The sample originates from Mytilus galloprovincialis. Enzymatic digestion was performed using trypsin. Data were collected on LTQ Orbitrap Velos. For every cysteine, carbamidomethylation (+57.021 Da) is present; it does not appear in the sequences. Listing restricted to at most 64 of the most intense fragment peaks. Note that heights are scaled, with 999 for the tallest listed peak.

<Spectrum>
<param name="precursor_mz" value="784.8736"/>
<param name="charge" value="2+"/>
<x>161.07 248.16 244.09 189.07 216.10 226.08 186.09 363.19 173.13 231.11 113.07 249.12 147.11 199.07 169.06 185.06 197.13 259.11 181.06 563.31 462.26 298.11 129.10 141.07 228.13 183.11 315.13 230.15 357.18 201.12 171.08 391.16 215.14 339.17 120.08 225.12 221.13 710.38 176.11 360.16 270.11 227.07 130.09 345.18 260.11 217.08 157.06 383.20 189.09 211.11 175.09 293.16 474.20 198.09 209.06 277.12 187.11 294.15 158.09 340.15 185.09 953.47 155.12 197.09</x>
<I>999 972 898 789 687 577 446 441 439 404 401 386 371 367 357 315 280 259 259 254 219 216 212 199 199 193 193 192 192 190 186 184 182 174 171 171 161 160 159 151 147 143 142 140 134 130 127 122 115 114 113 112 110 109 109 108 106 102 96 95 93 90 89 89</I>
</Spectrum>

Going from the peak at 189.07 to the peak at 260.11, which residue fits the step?
For a gap of 71.04, the match is alanine (A), with residue mass 71.04.

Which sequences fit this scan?
GMANELNEFTVDTK
Posterior probability: 99%

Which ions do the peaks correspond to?
ion	m/z
y(1)+	147.11
y(2)+	248.16
y(3)+	363.19
y(4)+	462.26
y(5)+	563.31
y(6)+	710.38
y(8)+	953.47
b(2)+	189.07
b(3)+	260.11
y(1)-H2O+	129.10
y(1)-NH3+	130.09
y(2)-H2O+	230.15
y(3)-H2O+	345.18
a(2)+	161.07
internal ANE	315.13
internal NEL-H2O	339.17
internal NEL	357.18
internal NEF	391.16
imm(F)	120.08

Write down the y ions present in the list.
y1, y2, y3, y4, y5, y6 and y8.

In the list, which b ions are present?
b2 and b3.

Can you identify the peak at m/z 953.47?
m/z 953.47 is labelled y(8)+, which refers to the last 8 residues (NEFTVDTK), charge 1+.